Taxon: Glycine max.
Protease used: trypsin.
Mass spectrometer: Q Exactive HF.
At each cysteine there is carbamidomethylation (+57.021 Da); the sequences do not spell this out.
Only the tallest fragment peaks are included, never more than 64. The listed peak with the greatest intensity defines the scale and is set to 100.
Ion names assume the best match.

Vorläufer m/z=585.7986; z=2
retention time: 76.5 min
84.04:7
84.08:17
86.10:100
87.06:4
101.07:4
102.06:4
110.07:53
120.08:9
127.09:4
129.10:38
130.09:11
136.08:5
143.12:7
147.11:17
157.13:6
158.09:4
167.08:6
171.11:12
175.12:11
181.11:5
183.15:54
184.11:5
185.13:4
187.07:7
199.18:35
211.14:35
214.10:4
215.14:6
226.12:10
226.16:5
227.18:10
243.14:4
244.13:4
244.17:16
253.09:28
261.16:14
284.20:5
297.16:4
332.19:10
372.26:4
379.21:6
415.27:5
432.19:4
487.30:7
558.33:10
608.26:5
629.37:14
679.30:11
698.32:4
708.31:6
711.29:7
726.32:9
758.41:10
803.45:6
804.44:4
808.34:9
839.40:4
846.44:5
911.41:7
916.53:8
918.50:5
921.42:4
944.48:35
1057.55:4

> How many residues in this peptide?
The peptide is 10 residues long.

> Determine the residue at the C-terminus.
K, that is, lysine.

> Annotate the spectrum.
L/I immonium: 86.10
H immonium: 110.07
y1-H2O: 129.10
b2: 253.09
y1: 147.11
K-NH3 immonium: 84.08
y2: 261.16
y1-NH3: 130.09
y3: 332.19
b6: 726.32
b6-H2O: 708.31
y8: 918.50
y2-NH3: 244.13
b7: 839.40
N immonium: 87.06

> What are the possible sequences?
HDWSSLIANK
Confidence: 99%
Other candidates: none in contention